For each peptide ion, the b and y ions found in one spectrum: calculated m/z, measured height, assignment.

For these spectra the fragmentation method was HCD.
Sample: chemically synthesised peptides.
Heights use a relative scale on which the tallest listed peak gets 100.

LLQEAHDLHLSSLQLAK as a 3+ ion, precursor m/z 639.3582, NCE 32
147.113	43	y1
218.150	50	y2
227.175	57	b2
331.234	38	y3
355.234	18	b3
459.293	17	y4
484.277	8	b4
498.795	28	y9^2
529.275	39	b9^2
555.338	31	y10^2
572.377	10	y5
585.817	10	b10^2
612.851	12	y11^2
629.333	10	b11^2
659.409	25	y6
672.849	24	b12^2
681.380	56	y12^2
692.373	4	b6
716.899	64	y13^2
729.391	10	b13^2
746.441	100	y7
781.420	74	y14^2
793.420	29	b14^2
807.400	28	b7
845.450	56	y15^2
849.962	3	b15^2
859.525	69	y8
901.992	28	y16^2
920.484	21	b8
996.584	35	y9
1057.542	8	b9
1109.668	18	y10
1224.695	17	y11
1344.691	4	b12
1361.754	4	y12
1432.791	1	y13

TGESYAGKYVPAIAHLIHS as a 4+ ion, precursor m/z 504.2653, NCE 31
106.050	9	y1
159.076	57	b2
235.142	11	y4^2
243.109	30	y2
288.119	10	b3
303.672	17	y5^2
320.187	6	y9^3
339.190	16	y6^2
356.193	15	y3
375.151	2	b4
395.732	11	y7^2
431.251	5	y8^2
450.263	2	y12^3
469.277	19	y4
479.219	3	b9^2
479.777	100	y9^2
492.949	12	y14^3
528.753	3	b10^2
529.311	6	y10^2
538.214	1	b5
547.303	12	y15^3
576.314	39	y16^3
606.336	33	y5
610.843	5	y11^2
619.328	24	y17^3
638.335	63	y18^3
674.890	3	y12^2
677.373	36	y6
703.401	12	y13^2
738.920	10	y14^2
790.457	13	y7
794.368	4	b8
820.451	6	y15^2
861.494	9	y8
863.967	6	y16^2
957.431	9	b9
958.547	32	y9
1056.500	4	b10
1057.615	2	y10
1220.679	2	y11
1224.589	1	b12

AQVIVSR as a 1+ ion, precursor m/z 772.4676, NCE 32
175.119	42	y1
200.103	54	b2
262.151	12	y2
299.171	100	b3
361.219	12	y3
412.255	52	b4
511.324	19	b5

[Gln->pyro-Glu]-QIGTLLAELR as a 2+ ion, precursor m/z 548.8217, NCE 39
175.119	24	y1
225.123	14	b2
282.145	7	b3
288.203	55	y2
383.193	43	b4
417.246	18	y3
488.283	83	y4
496.277	4	b5
601.367	100	y5
609.361	1	b6
714.451	44	y6
815.499	3	y7
872.520	7	y8

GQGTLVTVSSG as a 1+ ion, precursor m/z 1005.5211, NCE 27
186.087	7	b2
243.109	5	b3
250.103	18	y3
344.156	15	b4
349.172	11	y4
450.219	20	y5
457.241	42	b5
549.288	35	y6
556.309	100	b6
657.357	73	b7
662.372	11	y7
756.425	82	b8
763.420	4	y8
820.441	5	y9
843.457	25	b9
930.489	11	b10

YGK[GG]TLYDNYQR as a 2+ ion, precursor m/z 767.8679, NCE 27
175.119	8	y1
303.178	6	y2
463.230	53	b3
466.241	7	y3
564.278	20	b4
580.284	20	y4
657.826	25	y9^2
677.362	20	b5
686.336	16	y10^2
695.311	36	y5
840.425	9	b6
858.374	64	y6
955.452	4	b7
971.458	55	y7
1072.506	100	y8
1232.558	3	b9
1314.644	3	y9
1371.665	3	y10